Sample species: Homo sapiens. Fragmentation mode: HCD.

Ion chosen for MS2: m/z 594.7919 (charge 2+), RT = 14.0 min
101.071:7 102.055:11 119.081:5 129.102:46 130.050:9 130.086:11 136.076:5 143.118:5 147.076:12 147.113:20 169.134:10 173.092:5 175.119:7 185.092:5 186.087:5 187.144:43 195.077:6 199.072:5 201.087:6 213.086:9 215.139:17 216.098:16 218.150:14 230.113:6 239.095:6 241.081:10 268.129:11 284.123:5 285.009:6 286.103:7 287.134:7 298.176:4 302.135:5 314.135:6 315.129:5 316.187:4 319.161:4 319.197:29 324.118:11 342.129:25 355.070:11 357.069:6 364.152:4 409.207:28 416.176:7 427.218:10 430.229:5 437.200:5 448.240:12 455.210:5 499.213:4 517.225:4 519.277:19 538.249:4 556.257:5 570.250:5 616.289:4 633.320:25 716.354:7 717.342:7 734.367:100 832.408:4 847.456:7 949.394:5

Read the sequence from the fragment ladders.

Charge 2+ and m/z 594.7919 put the neutral mass of the precursor at 1187.569 Da.

Reading the y ions from the C-terminus, with water plus a proton (19.018) as the start:
y1 147.113: +128.095 = K
y2 218.150: +71.037 = A
y3 319.197: +101.047 = T
y4 448.240: +129.043 = E
y5 519.277: +71.037 = A
y6 633.320: +114.043 = N
y7 734.367: +101.047 = T
y8 847.456: +113.089 = L/I
Going from the last y ion to the whole peptide (MH+): 341.12 = a stretch that the mass alone does not identify

With a proton (1.007) as the starting point, the b ladder from the N-terminus reads:
b? 241.081: +240.074 = a stretch that the mass alone does not identify
b? 342.129: +101.048 = T
b? 455.210: +113.081 = L/I
b? 556.257: +101.047 = T

That gives [240.074 Da]TLTNAETAK; these steps do not settle the rest. Mass does not tell L from I, so L stands for either.

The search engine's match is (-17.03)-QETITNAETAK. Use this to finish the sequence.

- (-17.03)-QE: calculated 240.075, observed 240.074
The peptide's calculated mass is 1187.567 Da.

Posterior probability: 0.99
Fragment matches: 147.11 y1 | 218.15 y2 | 319.20 y3 | 448.24 y4 | 519.28 y5 | 633.32 y6 | 734.37 y7 | 847.46 y8 | 241.08 b2 | 342.13 b3 | 455.21 b4 | 556.26 b5 | 129.10 y1-H2O | 130.09 y1-NH3 | 430.23 y4-H2O | 616.29 y6-NH3 | 716.35 y7-H2O | 717.34 y7-NH3 | 324.12 b3-H2O | 437.20 b4-H2O | 538.25 b5-H2O | 213.09 a2 | 314.14 a3 | 427.22 a4 | 173.09 int TA | 186.09 int NA | 187.14 int TI-CO | 201.09 int AE | 215.14 int TI | 216.10 int TN | 284.12 int AET-H2O | 287.13 int TNA | 298.18 int TIT-H2O | 302.14 int AET | 315.13 int NAE | 316.19 int TIT | 416.18 int TNAE | 101.07 Imm-Q | 102.06 Imm-E